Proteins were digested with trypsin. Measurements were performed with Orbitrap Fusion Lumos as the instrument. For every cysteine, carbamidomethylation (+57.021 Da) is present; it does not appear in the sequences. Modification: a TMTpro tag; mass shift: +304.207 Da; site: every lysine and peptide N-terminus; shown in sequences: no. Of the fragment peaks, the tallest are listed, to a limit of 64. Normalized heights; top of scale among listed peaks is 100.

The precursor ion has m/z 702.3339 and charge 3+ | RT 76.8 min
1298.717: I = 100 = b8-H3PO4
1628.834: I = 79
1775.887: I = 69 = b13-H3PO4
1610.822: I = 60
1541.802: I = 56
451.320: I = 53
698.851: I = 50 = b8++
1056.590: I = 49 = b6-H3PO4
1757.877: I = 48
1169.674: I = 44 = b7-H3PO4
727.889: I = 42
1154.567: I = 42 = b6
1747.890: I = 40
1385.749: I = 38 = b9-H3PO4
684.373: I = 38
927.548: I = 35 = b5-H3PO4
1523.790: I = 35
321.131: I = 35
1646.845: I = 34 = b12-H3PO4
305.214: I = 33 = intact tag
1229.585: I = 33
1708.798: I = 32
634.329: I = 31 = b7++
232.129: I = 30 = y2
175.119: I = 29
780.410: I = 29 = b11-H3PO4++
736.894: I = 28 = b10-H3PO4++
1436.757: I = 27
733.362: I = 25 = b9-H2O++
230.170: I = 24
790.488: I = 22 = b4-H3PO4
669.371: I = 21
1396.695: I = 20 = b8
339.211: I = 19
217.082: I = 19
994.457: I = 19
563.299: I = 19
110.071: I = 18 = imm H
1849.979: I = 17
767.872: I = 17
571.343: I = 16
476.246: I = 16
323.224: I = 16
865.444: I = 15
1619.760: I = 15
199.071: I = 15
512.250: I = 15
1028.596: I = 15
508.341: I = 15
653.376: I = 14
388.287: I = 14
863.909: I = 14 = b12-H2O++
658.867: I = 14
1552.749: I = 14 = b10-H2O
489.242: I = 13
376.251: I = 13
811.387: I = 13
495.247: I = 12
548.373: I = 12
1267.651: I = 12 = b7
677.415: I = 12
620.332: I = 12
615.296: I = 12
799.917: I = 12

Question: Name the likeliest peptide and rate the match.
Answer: FRIS[Phospho]HELESSSSEVN
P(correct): 98%
Close rivals: none